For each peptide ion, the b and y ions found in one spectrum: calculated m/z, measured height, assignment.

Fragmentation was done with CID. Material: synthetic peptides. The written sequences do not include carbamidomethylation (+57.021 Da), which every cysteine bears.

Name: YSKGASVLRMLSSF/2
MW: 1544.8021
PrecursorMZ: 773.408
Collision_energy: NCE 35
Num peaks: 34
251.103 1 b_2
253.118 2 y_2
340.150 5 y_3
379.198 4 b_3
427.234 2 y_7^2
436.219 5 b_4
453.234 5 y_4
476.768 1 y_8^2
481.775 4 b_9^2
507.256 12 b_5
520.284 10 y_9^2
547.295 7 b_10^2
555.802 2 y_10^2
584.275 10 y_5
594.288 12 b_6
603.837 57 b_11^2
647.353 41 b_12^2
648.361 89 y_12^2
690.869 100 b_13^2
691.877 57 y_13^2
693.357 16 b_7
740.376 39 y_6
806.441 9 b_8
853.460 38 y_7
952.528 17 y_8
962.542 16 b_9
1039.560 48 y_9
1093.582 12 b_10
1110.598 20 y_10
1167.619 75 y_11
1206.666 19 b_11
1293.698 2 b_12
1295.714 4 y_12
1380.730 1 b_13

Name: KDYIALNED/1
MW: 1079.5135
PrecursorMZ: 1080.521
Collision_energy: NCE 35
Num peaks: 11
407.193 4 b_3
490.214 4 y_4
520.277 17 b_4
561.251 5 y_5
591.314 27 b_5
674.336 7 y_6
704.398 100 b_6
818.441 25 b_7
837.399 16 y_7
947.483 94 b_8
952.426 1 y_8

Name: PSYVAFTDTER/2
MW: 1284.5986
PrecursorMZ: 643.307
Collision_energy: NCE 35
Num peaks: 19
185.092 2 b_2
304.162 1 y_2
348.155 19 b_3
405.209 11 y_3
420.198 4 y_7^2
447.224 21 b_4
518.261 21 b_5
520.236 13 y_4
551.264 2 y_9^2
621.284 33 y_5
665.329 12 b_6
766.377 3 b_7
768.352 74 y_6
839.389 100 y_7
881.404 7 b_8
938.458 31 y_8
1101.521 23 y_9
1111.494 2 b_10
1188.553 9 y_10